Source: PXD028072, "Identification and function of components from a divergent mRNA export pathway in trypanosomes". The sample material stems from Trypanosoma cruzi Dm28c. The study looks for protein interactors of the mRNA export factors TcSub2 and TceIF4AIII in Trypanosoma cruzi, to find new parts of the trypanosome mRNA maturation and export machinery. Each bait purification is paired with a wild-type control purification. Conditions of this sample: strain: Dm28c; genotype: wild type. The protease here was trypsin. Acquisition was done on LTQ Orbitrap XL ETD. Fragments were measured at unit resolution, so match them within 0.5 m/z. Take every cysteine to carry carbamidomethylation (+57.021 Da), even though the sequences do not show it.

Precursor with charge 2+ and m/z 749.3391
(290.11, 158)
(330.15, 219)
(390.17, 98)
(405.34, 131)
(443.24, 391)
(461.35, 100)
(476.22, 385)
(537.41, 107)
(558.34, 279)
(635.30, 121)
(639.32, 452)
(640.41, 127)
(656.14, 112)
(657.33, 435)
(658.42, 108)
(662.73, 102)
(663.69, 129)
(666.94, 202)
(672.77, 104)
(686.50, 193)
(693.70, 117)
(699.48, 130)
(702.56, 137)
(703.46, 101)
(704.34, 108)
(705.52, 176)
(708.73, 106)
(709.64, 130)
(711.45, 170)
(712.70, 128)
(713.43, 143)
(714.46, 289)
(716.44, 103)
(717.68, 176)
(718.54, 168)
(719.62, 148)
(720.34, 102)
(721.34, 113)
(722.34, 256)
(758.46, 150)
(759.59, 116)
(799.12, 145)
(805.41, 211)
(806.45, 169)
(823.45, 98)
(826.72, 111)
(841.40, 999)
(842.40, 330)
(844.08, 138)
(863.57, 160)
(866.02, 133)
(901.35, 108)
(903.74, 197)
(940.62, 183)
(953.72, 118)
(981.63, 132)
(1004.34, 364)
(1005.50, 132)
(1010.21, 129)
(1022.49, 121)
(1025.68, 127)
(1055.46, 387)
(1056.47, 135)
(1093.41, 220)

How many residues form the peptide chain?
Length: 13 residues.

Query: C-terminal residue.
R, arginine.

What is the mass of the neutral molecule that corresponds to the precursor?
The neutral mass is 1496.664 Da, from (m/z − 1.00728) × 2.

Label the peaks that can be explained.
290.11 y2 +DR, 405.34 y3 +D, 476.22 y4 +A, 639.32 y5 +Y, 841.40 y7 +TT, 1055.46 y9 +DV, 330.15 b3 +[Acetyl]-TDA, 443.24 b4 +I, 558.34 b5 +D, 657.33 b6 +V, 758.46 b7 +T, 1022.49 b9 +TY, 722.34 y6-H2O, 640.41 y5 iso1, 658.42 b6 iso1, 842.40 y7 iso1, 1056.47 y9 iso1

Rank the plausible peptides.
[Acetyl]-TDAIDVTTYADDR
Est. probability: 99%

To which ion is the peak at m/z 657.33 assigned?
Peak at m/z 657.33, assigned b6: the first 6 residues (TDAIDV), charge 1+.

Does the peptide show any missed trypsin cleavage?
The peptide contains none.

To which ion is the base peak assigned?
It is y7 at m/z 841.40: the last 7 residues (TTYADDR), charge 1+.

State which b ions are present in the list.
b3, b4, b5, b6, b7 and b9.